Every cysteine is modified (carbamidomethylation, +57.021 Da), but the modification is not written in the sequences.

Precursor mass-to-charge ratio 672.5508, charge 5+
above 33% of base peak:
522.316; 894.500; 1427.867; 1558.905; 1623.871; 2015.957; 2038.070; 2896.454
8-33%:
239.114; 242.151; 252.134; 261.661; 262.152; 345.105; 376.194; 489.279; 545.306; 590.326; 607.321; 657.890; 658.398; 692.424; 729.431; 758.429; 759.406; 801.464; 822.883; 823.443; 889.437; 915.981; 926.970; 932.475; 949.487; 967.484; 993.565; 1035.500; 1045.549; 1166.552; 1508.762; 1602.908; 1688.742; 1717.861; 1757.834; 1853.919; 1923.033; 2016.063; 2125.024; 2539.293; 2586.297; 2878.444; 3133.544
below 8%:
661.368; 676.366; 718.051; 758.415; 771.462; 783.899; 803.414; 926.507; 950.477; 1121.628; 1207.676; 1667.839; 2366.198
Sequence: no confident match
Measured neutral mass: 3357.718 Da

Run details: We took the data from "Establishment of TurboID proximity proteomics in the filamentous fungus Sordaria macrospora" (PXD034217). Taxonomy: Sordaria macrospora. The sample: material: mycelium; medium: Sordaria Westergaard's medium with 50 nM biotin and 40 mg/L arginine; time: 4 days growth; treatment: biotin boost 10 µM, 30 min; extract: biotin affinity purification (Strep-Tactin). The protein sample was treated with trypsin for digestion. Note that the instrument was Q Exactive HF. Fragment peaks have been charge-reduced to 1+ wherever their charge could be determined.